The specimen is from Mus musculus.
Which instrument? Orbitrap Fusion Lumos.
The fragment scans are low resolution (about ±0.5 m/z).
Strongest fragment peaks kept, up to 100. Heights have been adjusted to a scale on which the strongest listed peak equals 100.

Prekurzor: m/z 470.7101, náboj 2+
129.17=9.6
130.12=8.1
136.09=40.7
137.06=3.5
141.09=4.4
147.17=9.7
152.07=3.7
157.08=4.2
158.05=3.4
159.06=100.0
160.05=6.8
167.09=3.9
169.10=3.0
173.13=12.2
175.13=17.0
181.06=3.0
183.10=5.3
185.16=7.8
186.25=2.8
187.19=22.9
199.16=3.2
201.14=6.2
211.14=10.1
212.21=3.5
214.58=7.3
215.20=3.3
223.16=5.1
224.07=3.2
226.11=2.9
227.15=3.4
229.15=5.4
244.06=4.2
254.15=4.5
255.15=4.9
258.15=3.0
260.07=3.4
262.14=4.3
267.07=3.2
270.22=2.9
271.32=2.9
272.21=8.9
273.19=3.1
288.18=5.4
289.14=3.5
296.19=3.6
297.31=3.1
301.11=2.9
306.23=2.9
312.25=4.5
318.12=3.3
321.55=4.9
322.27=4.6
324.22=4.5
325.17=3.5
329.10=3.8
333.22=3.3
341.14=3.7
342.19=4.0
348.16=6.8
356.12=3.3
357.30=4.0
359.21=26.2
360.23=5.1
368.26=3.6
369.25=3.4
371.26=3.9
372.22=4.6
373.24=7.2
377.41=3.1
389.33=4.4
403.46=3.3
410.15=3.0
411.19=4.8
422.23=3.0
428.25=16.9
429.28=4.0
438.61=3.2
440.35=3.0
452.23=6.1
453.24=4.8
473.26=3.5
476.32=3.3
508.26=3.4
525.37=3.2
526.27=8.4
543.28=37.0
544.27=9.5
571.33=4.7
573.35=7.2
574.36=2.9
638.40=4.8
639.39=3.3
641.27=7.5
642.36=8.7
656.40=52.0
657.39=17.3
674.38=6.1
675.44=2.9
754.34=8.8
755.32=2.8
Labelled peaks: 173.13 is a2+, 175.13 is y1+, 183.10 is b2-H2O+, 201.14 is b2+, 272.21 is a3+, 288.18 is y2+, 359.21 is y3+, 360.23 is y3+ isotope, 428.25 is y4-H3PO4+, 429.28 is y4-H3PO4+ isotope, 526.27 is y4+, 543.28 is y5-H3PO4+, 544.27 is y5-H3PO4+ isotope, 641.27 is y5+, 642.36 is y6-H3PO4+
Interpretation: EAVDS(+79.97)ALR (confidence 99%)
Mods: phosphorylation on S5 | Formula: C35H62N11O17P | Precursor mass error: -0.7 ppm | Share of listed intensity explained: 24% | Backbone bonds with an ion: 6 of 7 | Protein: Spectrin beta chain, erythrocytic (Sptb, P15508) | Residues: 940-947 | Organism: Mus musculus | Neutral mass: 939.406 Da | Residues whose order the peaks leave open: E1-A2